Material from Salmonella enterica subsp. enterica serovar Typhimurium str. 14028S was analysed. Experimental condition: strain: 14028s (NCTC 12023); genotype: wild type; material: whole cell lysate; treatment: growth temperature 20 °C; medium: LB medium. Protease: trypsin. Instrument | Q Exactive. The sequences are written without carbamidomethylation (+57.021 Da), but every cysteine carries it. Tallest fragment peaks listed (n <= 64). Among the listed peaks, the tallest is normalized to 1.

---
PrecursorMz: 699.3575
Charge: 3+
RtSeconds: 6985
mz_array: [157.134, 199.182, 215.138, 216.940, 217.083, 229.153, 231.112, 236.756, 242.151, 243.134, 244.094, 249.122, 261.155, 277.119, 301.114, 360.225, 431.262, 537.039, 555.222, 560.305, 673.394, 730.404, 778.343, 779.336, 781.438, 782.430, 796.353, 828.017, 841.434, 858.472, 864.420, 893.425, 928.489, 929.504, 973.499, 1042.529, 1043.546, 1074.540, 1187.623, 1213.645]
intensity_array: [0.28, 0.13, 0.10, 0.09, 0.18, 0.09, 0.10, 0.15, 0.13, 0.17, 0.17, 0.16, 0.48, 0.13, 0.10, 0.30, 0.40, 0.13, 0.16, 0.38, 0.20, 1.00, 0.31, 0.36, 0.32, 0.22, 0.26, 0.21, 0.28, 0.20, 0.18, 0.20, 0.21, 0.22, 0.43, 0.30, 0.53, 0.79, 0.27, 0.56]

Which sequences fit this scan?
EFLENYLLTDQGLEAVNK
Posterior probability: 99%

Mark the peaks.
261.155	y_2+
360.225	y_3+
431.262	y_4+
560.305	y_5+
673.394	y_6+
730.404	y_7+
858.472	y_8+
973.499	y_9+
1074.540	y_10+
1187.623	y_11+
277.119	b_2+
796.353	b_6+
841.434	y_8-NH3+
778.343	b_6-H2O+
779.336	b_6-NH3+
249.122	a_2+
215.138	internal LT
217.083	internal TD
243.134	internal LE
244.094	internal EN
301.114	internal DQG

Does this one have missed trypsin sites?
No missed cleavages.

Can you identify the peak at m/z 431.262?
The peak at m/z 431.262 is y_4+: the last 4 residues (AVNK), charge 1+.

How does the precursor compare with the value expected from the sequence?
Calc. m/z 699.3564, error +1.6 ppm.

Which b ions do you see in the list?
b2 and b6.